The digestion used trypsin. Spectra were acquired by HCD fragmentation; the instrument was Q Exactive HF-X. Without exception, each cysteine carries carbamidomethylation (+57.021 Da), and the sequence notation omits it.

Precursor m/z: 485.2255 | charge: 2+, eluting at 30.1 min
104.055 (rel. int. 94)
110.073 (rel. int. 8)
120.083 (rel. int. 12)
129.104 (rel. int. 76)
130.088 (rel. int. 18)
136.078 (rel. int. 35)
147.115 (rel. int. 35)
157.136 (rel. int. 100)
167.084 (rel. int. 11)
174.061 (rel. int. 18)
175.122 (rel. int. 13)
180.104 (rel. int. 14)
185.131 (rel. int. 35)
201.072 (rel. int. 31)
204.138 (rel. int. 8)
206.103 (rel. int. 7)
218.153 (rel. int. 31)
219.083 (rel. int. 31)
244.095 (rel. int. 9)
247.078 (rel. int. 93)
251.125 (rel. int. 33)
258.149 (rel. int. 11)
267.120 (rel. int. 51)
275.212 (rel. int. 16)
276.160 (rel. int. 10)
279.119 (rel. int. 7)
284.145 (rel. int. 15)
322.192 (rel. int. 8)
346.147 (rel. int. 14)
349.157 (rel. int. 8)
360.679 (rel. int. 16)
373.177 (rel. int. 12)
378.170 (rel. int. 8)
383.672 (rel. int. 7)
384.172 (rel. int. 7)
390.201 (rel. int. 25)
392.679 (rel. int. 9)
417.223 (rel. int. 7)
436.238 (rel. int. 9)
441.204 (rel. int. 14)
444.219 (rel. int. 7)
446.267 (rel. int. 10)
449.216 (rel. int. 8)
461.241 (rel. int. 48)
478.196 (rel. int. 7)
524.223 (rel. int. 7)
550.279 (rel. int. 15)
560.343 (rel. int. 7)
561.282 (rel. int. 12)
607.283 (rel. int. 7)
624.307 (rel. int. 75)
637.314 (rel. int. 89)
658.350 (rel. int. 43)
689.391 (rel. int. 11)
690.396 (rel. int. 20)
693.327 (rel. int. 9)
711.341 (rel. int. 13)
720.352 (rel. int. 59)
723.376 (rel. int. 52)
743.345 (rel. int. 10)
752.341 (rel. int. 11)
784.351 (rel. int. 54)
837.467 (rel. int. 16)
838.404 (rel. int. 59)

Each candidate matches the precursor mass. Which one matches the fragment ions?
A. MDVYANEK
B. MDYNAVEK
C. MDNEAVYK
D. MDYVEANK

The answer is MDVYANEK, option A. Match counts for b and y ions: 9 for A, 6 for B, 4 for C and 5 for D.

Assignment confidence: firm
Fragment matches: 104.055 imm M, 247.078 b2, 129.104 y1-H2O, 624.307 y5, 838.404 y7, 723.376 y6, 461.241 y4, 136.078 imm Y, 147.115 y1, 219.083 a2, 390.201 y3, 130.088 y1-NH3, 346.147 b3, 373.177 y3-NH3, 258.149 y2-H2O, 276.160 y2, 378.170 int(DVY), 349.157 int(YAN), 444.219 y4-NH3, 607.283 y5-NH3, 478.196 int(YANE)
Probably mixed in: ALM[Oxidation]SNNFR, 2+, precursor 484.74. Ions: 175.122 y1, 185.131 b2, 322.192 y2, 436.238 y3, 550.279 y4, 637.314 y5, 784.351 y6